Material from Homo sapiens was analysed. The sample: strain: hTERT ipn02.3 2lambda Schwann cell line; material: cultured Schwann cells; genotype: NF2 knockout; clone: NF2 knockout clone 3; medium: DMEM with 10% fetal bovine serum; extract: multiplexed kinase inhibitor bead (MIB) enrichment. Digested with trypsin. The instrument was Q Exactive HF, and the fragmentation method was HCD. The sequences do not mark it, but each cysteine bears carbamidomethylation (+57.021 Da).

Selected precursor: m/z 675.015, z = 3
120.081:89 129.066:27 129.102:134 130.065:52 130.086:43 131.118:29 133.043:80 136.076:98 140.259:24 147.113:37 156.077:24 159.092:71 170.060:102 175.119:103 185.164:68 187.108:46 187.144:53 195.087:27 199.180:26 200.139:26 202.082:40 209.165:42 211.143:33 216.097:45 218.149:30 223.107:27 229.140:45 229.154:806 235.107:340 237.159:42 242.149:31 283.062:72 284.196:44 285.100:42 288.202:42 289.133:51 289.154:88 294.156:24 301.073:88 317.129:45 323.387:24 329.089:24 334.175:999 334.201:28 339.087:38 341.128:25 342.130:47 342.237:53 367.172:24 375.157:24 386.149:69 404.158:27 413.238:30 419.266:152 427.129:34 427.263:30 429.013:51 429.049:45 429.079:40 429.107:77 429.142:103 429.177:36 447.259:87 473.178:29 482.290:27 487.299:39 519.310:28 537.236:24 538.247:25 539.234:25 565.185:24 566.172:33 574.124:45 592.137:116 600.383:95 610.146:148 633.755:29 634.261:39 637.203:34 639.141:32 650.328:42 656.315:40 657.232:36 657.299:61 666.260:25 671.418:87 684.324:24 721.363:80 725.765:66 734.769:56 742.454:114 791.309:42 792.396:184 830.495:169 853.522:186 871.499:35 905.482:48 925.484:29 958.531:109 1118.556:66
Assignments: y1 at 175.119 | y2 at 288.202 | y4 at 487.299 | y5 at 600.383 | y6 at 671.418 | y7 at 742.454 | y8 at 871.499 | y9 at 958.531 | y10 at 1118.556 | b2 at 195.087 | b3 at 294.156 | b6 at 537.236 | b7 at 650.328 | b8 at 721.363 | b9 at 792.396 | b10 at 905.482 | immonium C(cam) at 133.043
Top candidate: GHVGADLAALCSEAALQAIR
Reliability: probable, 90%
Mods: only the fixed ones; Calculated mass: 2022.0317 Da; Bonds covered: 15 of 19; Observed mass: 2022.023 Da; Termini: one end was not made by the enzyme